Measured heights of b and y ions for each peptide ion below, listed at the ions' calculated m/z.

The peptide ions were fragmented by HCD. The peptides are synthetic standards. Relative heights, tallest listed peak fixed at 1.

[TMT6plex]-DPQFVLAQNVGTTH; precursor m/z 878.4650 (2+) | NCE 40
• 156.077 <1.000> (y1)
• 257.124 <0.290> (y2)
• 345.197 <0.710> (b1)
• 358.172 <0.070> (y3)
• 415.194 <0.140> (y4)
• 442.250 <0.030> (b2)
• 514.262 <0.050> (y5)
• 570.308 <0.300> (b3)
• 717.377 <0.540> (b4)
• 816.445 <0.450> (b5)
• 827.401 <0.020> (y8)
• 929.529 <0.240> (b6)
• 1000.567 <0.140> (b7)
• 1128.625 <0.040> (b8)
• 1242.668 <0.040> (b9)

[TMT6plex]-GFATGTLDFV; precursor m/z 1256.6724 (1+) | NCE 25
• 434.260 <0.100> (b2)
• 505.297 <0.170> (b3)
• 606.345 <0.190> (b4)
• 663.366 <0.070> (b5)
• 752.383 <0.020> (y7)
• 764.414 <0.220> (b6)
• 877.498 <0.300> (b7)
• 992.525 <1.000> (b8)
• 1139.593 <0.300> (b9)

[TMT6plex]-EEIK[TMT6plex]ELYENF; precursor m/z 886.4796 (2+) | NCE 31
• 166.086 <0.040> (y1)
• 280.129 <0.080> (y2)
• 359.213 <0.160> (b1)
• 409.172 <0.030> (y3)
• 488.255 <0.290> (b2)
• 544.324 <0.630> (b5++)
• 600.866 <0.750> (b6++)
• 682.397 <0.750> (b7++)
• 746.919 <1.000> (b8++)
• 803.940 <0.850> (b9++)
• 958.597 <0.070> (b4)
• 1087.640 <0.140> (b5)
• 1171.620 <0.120> (y7)
• 1200.724 <0.130> (b6)
• 1284.704 <0.110> (y8)
• 1363.787 <0.080> (b7)
• 1413.746 <0.100> (y9)
• 1492.830 <0.040> (b8)

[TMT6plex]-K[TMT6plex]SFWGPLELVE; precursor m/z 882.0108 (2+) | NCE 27
• 247.129 <0.030> (y2)
• 532.818 <0.030> (b5++)
• 581.345 <0.010> (b6++)
• 587.428 <0.020> (b1)
• 637.887 <0.100> (b7++)
• 699.392 <0.020> (y6)
• 702.408 <0.570> (b8++)
• 756.414 <0.030> (y7)
• 758.950 <1.000> (b9++)
• 808.484 <0.970> (b10++)
• 821.529 <0.020> (b3)
• 1007.608 <0.030> (b4)
• 1064.629 <0.030> (b5)
• 1274.766 <0.010> (b7)
• 1403.809 <0.010> (b8)

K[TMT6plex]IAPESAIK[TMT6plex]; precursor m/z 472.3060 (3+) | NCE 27
• 245.184 <0.050> (y2++)
• 320.223 <0.060> (b4++)
• 324.218 <0.020> (y4++)
• 376.276 <0.620> (y1)
• 384.744 <0.020> (b5++)
• 428.260 <0.330> (b6++)
• 437.266 <0.680> (y6++)
• 463.779 <0.150> (b7++)
• 471.349 <0.360> (b2)
• 472.784 <0.310> (y7++)
• 489.360 <0.570> (y2)
• 542.386 <1.000> (b3)
• 560.397 <0.220> (y3)
• 647.429 <0.400> (y4)
• 768.482 <0.050> (b5)
• 776.472 <0.130> (y5)
• 855.514 <0.020> (b6)
• 873.524 <0.070> (y6)
• 926.551 <0.040> (b7)

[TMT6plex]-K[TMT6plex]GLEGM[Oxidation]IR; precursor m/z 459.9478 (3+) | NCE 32
• 175.119 <0.851> (y1)
• 288.203 <0.128> (y2)
• 294.218 <0.181> (b1++)
• 322.728 <0.106> (b2++)
• 379.270 <0.255> (b3++)
• 443.792 <0.511> (b4++)
• 472.302 <0.776> (b5++)
• 492.260 <0.138> (y4)
• 545.820 <1.000> (b6++)
• 602.362 <0.309> (b7++)
• 621.302 <0.074> (y5)
• 791.408 <0.074> (y7)

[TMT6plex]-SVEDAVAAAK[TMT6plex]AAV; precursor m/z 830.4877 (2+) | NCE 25
• 317.202 <0.080> (b1)
• 416.271 <0.120> (b2)
• 545.313 <0.130> (b3)
• 660.340 <0.640> (b4)
• 688.456 <0.140> (y5)
• 700.911 <0.480> (b10++)
• 731.377 <0.140> (b5)
• 736.430 <0.710> (b11++)
• 759.493 <0.190> (y6)
• 771.948 <1.000> (b12++)
• 901.483 <0.150> (b7)
• 929.598 <0.070> (y8)
• 972.520 <0.150> (b8)
• 1000.635 <0.490> (y9)
• 1115.662 <0.090> (y10)
• 1244.705 <0.070> (y11)
• 1343.773 <0.060> (y12)

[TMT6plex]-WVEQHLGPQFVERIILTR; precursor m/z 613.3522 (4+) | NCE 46
• 175.119 <0.605> (y1)
• 276.167 <0.105> (y2)
• 386.264 <0.132> (y6++)
• 389.251 <0.132> (y3)
• 416.250 <0.763> (b1)
• 455.243 <0.132> (b5++)
• 500.319 <0.026> (y8++)
• 502.335 <0.132> (y4)
• 515.318 <0.658> (b2)
• 540.295 <0.053> (b7++)
• 573.853 <0.053> (y9++)
• 615.419 <0.132> (y5)
• 637.883 <0.026> (y10++)
• 644.361 <1.000> (b3)
• 652.851 <0.026> (b9++)
• 686.409 <0.105> (y11++)
• 714.920 <0.342> (y12++)
• 771.462 <0.158> (y13++)
• 772.419 <0.737> (b4)
• 909.478 <0.053> (b5)

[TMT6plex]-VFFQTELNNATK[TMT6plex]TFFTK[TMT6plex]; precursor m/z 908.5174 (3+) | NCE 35
• 329.239 <1.000> (b1)
• 376.276 <0.430> (y1)
• 476.307 <0.580> (b2)
• 477.323 <0.380> (y2)
• 615.387 <0.180> (y6++)
• 623.375 <0.460> (b3)
• 624.392 <0.450> (y3)
• 665.910 <0.250> (y7++)
• 701.429 <0.260> (y8++)
• 751.434 <0.430> (b4)
• 758.450 <0.170> (y9++)
• 771.460 <0.330> (y4)
• 815.472 <0.250> (y10++)
• 852.482 <0.230> (b5)
• 872.014 <0.350> (y11++)
• 872.508 <0.740> (y5)
• 926.522 <0.280> (b12++)
• 936.535 <0.180> (y12++)
• 977.046 <0.240> (b13++)
• 981.524 <0.440> (b6)
• 987.059 <0.340> (y13++)
• 1050.580 <0.200> (b14++)
• 1051.088 <0.420> (y14++)
• 1094.608 <0.230> (b7)
• 1124.114 <0.160> (b15++)
• 1124.623 <0.460> (y15++)
• 1174.638 <0.100> (b16++)
• 1198.157 <0.660> (y16++)
• 1208.651 <0.140> (b8)
• 1229.766 <0.180> (y6)
• 1322.694 <0.140> (b9)
• 1330.813 <0.180> (y7)
• 1393.731 <0.110> (b10)
• 1401.851 <0.090> (y8)
• 1494.779 <0.060> (b11)
• 1515.894 <0.100> (y9)
• 1629.937 <0.100> (y10)
• 1743.021 <0.060> (y11)

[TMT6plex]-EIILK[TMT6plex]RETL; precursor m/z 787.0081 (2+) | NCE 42
• 359.213 <1.000> (b1)
• 472.297 <0.670> (b2)
• 494.821 <0.040> (y6++)
• 518.293 <0.130> (y4)
• 528.365 <0.110> (b5++)
• 551.363 <0.050> (y7++)
• 585.381 <0.680> (b3)
• 606.416 <0.120> (b6++)
• 607.905 <0.110> (y8++)
• 670.937 <0.100> (b7++)
• 698.465 <0.310> (b4)
• 721.461 <0.070> (b8++)
• 875.551 <0.130> (y5)
• 988.635 <0.160> (y6)
• 1055.723 <0.030> (b5)
• 1101.719 <0.210> (y7)
• 1214.803 <0.220> (y8)